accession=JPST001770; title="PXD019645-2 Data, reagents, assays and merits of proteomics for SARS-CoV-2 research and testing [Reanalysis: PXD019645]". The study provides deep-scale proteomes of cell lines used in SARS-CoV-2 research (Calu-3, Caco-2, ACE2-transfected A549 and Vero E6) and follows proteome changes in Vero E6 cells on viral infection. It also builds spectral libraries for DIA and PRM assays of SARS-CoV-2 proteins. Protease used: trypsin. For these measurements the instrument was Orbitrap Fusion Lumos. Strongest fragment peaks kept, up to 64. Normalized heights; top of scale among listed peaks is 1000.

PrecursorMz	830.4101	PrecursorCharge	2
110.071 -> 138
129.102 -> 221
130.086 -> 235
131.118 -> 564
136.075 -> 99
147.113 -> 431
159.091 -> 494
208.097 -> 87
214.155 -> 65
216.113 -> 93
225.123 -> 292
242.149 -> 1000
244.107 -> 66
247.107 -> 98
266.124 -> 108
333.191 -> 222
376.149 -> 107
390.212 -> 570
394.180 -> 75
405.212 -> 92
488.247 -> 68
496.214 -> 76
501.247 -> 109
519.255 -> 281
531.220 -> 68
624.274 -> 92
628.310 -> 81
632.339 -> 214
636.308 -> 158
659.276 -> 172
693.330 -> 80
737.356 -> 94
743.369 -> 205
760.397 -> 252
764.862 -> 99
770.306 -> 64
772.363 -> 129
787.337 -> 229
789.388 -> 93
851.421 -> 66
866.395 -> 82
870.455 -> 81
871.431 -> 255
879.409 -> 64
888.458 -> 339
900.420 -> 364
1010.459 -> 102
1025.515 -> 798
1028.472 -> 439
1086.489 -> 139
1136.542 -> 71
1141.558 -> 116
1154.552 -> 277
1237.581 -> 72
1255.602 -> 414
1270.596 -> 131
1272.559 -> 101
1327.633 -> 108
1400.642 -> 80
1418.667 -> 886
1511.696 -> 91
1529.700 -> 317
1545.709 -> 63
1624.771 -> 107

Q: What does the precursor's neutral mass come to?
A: 1658.806 Da; that is (m/z − 1.00728) times 2.

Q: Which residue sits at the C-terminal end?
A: Lysine (K).

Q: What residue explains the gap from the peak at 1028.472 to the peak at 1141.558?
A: A difference of 113.086 is observed; it matches leucine or isoleucine (L/I), residue mass 113.084.

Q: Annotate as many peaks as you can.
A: 147.113 (y1 +K), 333.191 (y2 +W), 390.212 (y3 +G), 519.255 (y4 +E), 632.339 (y5 +L), 760.397 (y6 +Q), 888.458 (y7 +Q), 1025.515 (y8 +H), 1154.552 (y9 +E), 1255.602 (y10 +T), 628.310 (y10++), 1418.667 (y11 +Y), 242.149 (b2 +LQ), 405.212 (b3 +Y), 772.363 (b6 +TEH), 900.420 (b7 +Q), 1028.472 (b8 +Q), 1141.558 (b9 +L), 1270.596 (b10 +E), 1327.633 (b11 +G), 129.102 (y1-H2O), 130.086 (y1-NH3), 501.247 (y4-H2O), 743.369 (y6-NH3), 871.431 (y7-NH3), 1136.542 (y9-H2O), 1529.700 (y12-NH3), 764.862 (y12-H2O++), 225.123 (b2-NH3), 488.247 (b4-H2O), 1010.459 (b8-H2O), 214.155 (a2), 216.113 (int GW-CO), 244.107 (int GW), 266.124 (int HQ), 394.180 (int HQQ), 496.214 (int TEHQ), 531.220 (int YTEH), 110.071 (imm(H)), 136.075 (imm(Y)), 159.091 (imm(W))

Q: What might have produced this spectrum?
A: LQYTEHQQLEGWK [near certain, 99%]

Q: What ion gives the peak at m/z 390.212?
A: m/z 390.212 = y3; the last 3 residues (GWK), charge 1+.